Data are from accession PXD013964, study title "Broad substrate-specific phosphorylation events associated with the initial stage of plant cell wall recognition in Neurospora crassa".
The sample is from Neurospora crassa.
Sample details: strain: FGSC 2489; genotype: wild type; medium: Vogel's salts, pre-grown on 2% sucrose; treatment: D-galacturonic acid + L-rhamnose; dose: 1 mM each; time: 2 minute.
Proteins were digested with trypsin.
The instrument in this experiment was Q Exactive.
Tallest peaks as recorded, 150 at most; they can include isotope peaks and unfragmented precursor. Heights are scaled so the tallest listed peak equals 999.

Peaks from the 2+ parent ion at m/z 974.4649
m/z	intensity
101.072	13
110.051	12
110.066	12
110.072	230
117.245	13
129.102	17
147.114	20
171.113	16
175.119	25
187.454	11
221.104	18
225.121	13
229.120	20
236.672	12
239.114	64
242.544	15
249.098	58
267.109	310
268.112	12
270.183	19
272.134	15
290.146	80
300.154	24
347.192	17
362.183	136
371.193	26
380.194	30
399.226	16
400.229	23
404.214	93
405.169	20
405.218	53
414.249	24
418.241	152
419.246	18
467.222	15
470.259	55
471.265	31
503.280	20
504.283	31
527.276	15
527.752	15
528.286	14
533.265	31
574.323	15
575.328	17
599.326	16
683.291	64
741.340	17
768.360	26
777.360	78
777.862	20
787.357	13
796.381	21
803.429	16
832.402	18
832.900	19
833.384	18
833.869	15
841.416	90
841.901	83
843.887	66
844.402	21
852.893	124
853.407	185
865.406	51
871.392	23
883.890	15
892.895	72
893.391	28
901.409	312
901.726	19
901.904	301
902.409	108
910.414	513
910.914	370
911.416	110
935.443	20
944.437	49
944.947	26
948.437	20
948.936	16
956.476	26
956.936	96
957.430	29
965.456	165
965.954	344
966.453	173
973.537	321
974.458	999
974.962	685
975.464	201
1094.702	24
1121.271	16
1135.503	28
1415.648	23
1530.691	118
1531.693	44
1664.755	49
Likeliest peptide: HELSSELGYNREDRDK
Estimated confidence: firm
Modified residues: none; Calculated mass: 1946.9082 Da; Error: +3.6 ppm; Matched intensity: 65%; Backbone bonds with an ion: 10 of 15; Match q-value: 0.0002; Taxon: Neurospora crassa; Precursor neutral mass: 1946.915 Da
Peaks accounted for: 110.072 imm H, 129.102 y1-H2O+, 147.114 y1+, 171.113 LG internal, 239.114 a2+, 249.098 b2-H2O+, 267.109 b2+, 268.112 b2+ 13C, 272.134 DR internal, 300.154 ELG internal, 362.183 b3-H2O+, 380.194 b3+, 400.229 y3-H2O+, 418.241 y3+, 419.246 y3+ 13C, 467.222 b4+, 533.265 y4+, 683.291 b6+, 741.340 y12++, 796.381 b7+, 832.402 y14-H2O++, 832.900 y14-H2O++ 13C, 841.416 y14++, 843.887 b14++, 853.407 b8+, 892.895 b15-NH3++, 893.391 b15-NH3++ 13C, 901.409 b15++, 901.904 b15++ 13C, 902.409 b15++ 13C2, 965.456 precursor-H2O++, 965.954 precursor-NH3++, 966.453 precursor-NH3++ 13C, 974.458 precursor++, 974.962 precursor++ 13C, 975.464 precursor++ 13C2, 1135.503 y9-NH3+, 1415.648 b12+, 1530.691 b13+, 1531.693 b13+ 13C, 1664.755 y14-NH3+